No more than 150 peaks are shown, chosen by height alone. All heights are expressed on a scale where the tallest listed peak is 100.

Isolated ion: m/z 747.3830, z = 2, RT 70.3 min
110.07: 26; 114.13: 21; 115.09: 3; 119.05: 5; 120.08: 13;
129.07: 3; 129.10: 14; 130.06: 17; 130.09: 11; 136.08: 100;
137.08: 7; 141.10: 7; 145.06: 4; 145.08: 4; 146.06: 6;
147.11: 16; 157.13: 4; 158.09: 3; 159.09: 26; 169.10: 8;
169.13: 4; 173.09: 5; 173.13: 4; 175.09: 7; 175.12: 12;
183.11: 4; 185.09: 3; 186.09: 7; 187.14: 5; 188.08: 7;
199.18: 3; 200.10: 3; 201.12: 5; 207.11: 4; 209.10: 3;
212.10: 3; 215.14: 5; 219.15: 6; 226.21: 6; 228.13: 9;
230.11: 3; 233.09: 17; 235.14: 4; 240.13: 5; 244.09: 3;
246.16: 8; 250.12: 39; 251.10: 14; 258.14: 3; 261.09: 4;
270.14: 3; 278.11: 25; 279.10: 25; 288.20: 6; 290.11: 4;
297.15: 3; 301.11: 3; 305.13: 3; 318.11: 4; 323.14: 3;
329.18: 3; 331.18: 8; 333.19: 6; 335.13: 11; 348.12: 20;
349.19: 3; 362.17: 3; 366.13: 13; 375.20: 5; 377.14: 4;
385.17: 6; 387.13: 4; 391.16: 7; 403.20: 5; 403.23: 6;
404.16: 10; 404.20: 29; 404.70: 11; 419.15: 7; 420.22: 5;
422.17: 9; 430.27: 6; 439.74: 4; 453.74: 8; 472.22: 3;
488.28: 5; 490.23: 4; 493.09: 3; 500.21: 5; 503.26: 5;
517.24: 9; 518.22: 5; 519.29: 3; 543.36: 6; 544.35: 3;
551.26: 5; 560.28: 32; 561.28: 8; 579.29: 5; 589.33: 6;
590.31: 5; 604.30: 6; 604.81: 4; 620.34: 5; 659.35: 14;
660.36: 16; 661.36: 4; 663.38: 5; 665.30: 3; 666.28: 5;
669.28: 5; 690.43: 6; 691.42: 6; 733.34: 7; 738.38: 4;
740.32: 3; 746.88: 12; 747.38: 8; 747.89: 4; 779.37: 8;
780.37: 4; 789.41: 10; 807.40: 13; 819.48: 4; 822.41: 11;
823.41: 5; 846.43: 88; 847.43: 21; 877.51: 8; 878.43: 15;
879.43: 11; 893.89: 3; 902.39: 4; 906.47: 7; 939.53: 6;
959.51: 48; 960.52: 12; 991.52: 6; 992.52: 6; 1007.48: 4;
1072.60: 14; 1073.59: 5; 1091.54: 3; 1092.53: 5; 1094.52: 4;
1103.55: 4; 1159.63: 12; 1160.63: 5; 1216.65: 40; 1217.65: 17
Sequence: NYGSLIGEATAERI (prob. 99%)
Modified residues: none | Formula: C64H104N18O23 | Calculated mass: 1492.7522 Da | Mass error: -0.5 ppm | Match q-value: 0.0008 | Peptide ends: one end was not made by the enzyme | Order not fixed by the main ion series: N1-Y2, A11-E12, R13-I14
Fragment ions:
  136.08 immonium Y
  846.43 y8
  959.51 y9
  1216.65 y12
  250.12 a2
  278.11 b2
  847.43 y8 13C
  1217.65 y12 13C
  660.36 y6
  1072.60 y10
  960.52 y9 13C
  1159.63 y11
  335.13 b3
  404.16 b4-18
  789.41 y7
  517.24 b5-18
  422.17 b4
  747.38 prec(2+)
  137.08 immonium Y 13C
  589.33 y5
  288.20 y2
  240.13 int GSL-18
  1160.63 y11 13C
  518.22 b5-17
  488.28 y4
  1073.59 y10 13C
  261.09 b2-17
  318.11 b3-17
  747.89 prec(2+) 13C
  738.38 prec-18(2+)
  258.14 int GSL

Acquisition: The protease here was trypsin. Fragmentation: HCD; instrument: Q Exactive HF.